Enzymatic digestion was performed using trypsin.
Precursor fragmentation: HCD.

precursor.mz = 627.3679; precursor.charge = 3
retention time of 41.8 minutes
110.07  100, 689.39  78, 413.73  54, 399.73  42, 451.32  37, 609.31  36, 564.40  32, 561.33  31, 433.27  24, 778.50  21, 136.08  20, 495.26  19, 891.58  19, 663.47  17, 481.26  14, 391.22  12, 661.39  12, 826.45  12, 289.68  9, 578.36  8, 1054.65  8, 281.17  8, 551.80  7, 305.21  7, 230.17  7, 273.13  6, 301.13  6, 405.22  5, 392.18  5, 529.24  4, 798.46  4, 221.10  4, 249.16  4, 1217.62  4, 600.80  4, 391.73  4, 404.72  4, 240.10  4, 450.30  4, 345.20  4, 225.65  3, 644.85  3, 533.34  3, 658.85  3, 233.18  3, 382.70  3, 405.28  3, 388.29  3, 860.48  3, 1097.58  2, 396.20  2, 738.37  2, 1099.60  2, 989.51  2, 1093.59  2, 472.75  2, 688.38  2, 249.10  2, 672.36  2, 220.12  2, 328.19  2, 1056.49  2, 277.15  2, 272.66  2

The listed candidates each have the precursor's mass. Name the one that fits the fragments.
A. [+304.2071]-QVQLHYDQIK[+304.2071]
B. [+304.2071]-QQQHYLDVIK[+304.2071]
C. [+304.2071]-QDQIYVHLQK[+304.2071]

B
Matches among the b and y ions: 4 for A, 17 for B and 2 for C.

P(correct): 0.99
Fragment ions:
* 110.07 = imm(H)
* 136.08 = imm(Y)
* 249.16 = int(YL-CO)
* 273.13 = int(HY-CO)
* 277.15 = int(YL)
* 301.13 = int(HY)
* 305.21 = intact tag
* 328.19 = int(LDV)
* 392.18 = int(YLD)
* 404.72 = b4-H2O++
* 405.22 = b4-NH3++
* 405.28 = a1
* 413.73 = b4++
* 433.27 = b1
* 451.32 = y1
* 495.26 = b5++
* 529.24 = int(HYLD)
* 533.34 = a2
* 551.80 = b6++
* 561.33 = b2
* 564.40 = y2
* 600.80 = b7-NH3++
* 609.31 = b7++
* 658.85 = b8++
* 661.39 = a3
* 663.47 = y3
* 672.36 = b3-NH3
* 689.39 = b3
* 778.50 = y4
* 798.46 = a4
* 826.45 = b4
* 891.58 = y5
* 989.51 = b5
* 1054.65 = y6
* 1217.62 = b7